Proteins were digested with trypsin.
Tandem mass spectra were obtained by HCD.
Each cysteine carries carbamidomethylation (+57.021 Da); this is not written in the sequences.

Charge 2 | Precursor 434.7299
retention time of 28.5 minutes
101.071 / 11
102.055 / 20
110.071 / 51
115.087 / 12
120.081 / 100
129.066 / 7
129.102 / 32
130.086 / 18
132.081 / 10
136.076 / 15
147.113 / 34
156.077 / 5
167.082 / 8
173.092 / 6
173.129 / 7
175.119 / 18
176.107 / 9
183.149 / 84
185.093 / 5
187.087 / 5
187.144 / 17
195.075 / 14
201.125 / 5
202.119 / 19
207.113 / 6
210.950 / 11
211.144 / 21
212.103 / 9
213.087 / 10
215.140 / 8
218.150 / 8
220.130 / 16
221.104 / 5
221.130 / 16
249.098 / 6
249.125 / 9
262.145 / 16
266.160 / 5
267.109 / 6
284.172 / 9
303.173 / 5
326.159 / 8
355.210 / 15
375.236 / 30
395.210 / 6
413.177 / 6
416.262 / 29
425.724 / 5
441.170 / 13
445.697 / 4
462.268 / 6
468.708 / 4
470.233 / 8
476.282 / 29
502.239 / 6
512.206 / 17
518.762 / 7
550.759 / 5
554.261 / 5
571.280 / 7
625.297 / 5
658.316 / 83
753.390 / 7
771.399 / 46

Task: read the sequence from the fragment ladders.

Precursor neutral mass is 867.445 Da (m/z 434.7299, charge state 2+).

Reading from the C-terminal end, the y series starts at water plus a proton (19.018):
y1 147.113: +128.095 = K
y2 218.150: +71.037 = A
y3 355.210: +137.060 = H
y5 571.280: +216.070 = possibly D + T, or E + S
y6 658.316: +87.036 = S
y7 771.399: +113.083 = L/I
MH+ - last y ion: 97.05 = P

The steps fix PLS<gap 216.070>HAK, where a mass stands for residues that they leave open. L stands for leucine or isoleucine, which have the same mass.

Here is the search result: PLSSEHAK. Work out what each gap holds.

- SE: calculated 216.075, observed 216.070
Peptide mass: 867.445 Da (calculated).

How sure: 0.99
Peak assignments:
- immonium E, 102.06
- immonium H, 110.07
- y1-H2O, 129.10
- y1-NH3, 130.09
- y1, 147.11
- a2, 183.15
- y2-NH3, 201.13
- b2, 211.14
- y2, 218.15
- b6^2, 326.16
- y3, 355.21
- p-H2O^2, 425.72
- int(SSEH), 441.17
- y5-NH3, 554.26
- y5, 571.28
- y6, 658.32
- y7-H2O, 753.39
- y7, 771.40